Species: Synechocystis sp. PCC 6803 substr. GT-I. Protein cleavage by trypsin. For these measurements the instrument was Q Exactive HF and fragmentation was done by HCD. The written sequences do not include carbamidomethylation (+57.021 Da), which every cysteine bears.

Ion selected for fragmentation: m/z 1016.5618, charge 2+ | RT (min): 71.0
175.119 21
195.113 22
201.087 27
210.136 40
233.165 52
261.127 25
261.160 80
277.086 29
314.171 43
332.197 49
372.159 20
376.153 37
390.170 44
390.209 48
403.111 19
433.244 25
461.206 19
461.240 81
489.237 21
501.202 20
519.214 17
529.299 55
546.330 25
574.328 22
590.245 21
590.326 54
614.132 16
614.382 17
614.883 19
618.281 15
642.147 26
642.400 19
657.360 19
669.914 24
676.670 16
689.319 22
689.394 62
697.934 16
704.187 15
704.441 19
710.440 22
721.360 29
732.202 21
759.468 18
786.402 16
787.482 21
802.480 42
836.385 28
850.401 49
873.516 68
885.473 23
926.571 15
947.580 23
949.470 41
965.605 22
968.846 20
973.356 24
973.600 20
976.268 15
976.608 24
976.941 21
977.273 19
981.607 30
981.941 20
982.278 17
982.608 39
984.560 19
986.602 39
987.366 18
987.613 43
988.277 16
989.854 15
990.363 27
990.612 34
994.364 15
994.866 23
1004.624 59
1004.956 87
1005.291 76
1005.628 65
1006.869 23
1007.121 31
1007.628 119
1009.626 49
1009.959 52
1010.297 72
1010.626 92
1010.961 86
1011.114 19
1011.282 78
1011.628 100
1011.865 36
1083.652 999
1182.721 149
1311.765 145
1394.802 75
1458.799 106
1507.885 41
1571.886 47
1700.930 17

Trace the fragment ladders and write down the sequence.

The precursor is at m/z 1016.5618, its charge is 2+, and its neutral mass is 2031.109 Da.

y ions, from the C-terminus, starting at water plus a proton (19.018):
y1 175.119: +156.101 = R
y? 390.209: +215.090 = perhaps N + T, or Q + S (order unknown)
y? 590.326: +200.117 = perhaps L/I + S, or T + V (order unknown)
y? 689.394: +99.068 = V
y? 802.480: +113.086 = L/I
y? 873.516: +71.036 = A
y? 986.602: +113.086 = L/I
y? 1083.652: +97.050 = P
y? 1182.721: +99.069 = V
y? 1311.765: +129.044 = E
y? 1458.799: +147.034 = M(+15.99)
y? 1571.886: +113.087 = L/I
y? 1700.930: +129.044 = E
From the final y ion to the full peptide (MH+): 331.19 = an unresolved gap

b-ion series, N-terminus onward, starting at 1.007 (a proton):
b2 261.160: +260.153 = perhaps F + L/I (order unknown)
b3 332.197: +71.037 = A
b4 461.240: +129.043 = E
b5 574.328: +113.088 = L/I
b6 721.360: +147.032 = M(+15.99)
b7 850.401: +129.041 = E
b8 949.470: +99.069 = V

What the steps support is [gap 260.153]AELM[Oxidation]EVPLALV[gap 200.117][gap 215.090]R; they leave the rest open. Each L may be isoleucine.

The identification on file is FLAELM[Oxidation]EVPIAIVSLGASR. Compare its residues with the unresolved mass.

260.153: FL, 260.152 by calculation
200.117: SL, 200.116 by calculation
215.090: GAS, 215.091 by calculation
The peptide's calculated mass is 2031.107 Da.

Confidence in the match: 0.99
Peak labels: 1083.65 (y11), 1182.72 (y12), 1311.77 (y13), 1458.80 (y14), 461.24 (b4), 261.16 (b2), 1394.80 (y14-CH4SO), 873.52 (y9), 689.39 (y7), 590.33 (y6), 233.17 (a2), 332.20 (b3), 850.40 (b7), 390.21 (y4), 1571.89 (y15), 390.17 (internal ELM[Oxidation]), 314.17 (internal LAE), 987.61 (y10 isotope), 802.48 (y8), 949.47 (b8), 1507.89 (y15-CH4SO), 986.60 (y10), 376.15 (internal M[Oxidation]EV), 721.36 (b6), 277.09 (internal M[Oxidation]E), 201.09 (internal AE), 261.13 (internal LM[Oxidation]), 433.24 (a4), 546.33 (a5), 885.47 (b8-CH4SO), 574.33 (b5), 489.24 (internal LM[Oxidation]EV), 175.12 (y1), 372.16 (internal ELM[Oxidation]-H2O), 984.56 (precursor-CH4SO++), 657.36 (b6-CH4SO), 461.21 (internal AELM[Oxidation]), 519.21 (internal ELM[Oxidation]E), 1700.93 (y16), 786.40 (b7-CH4SO)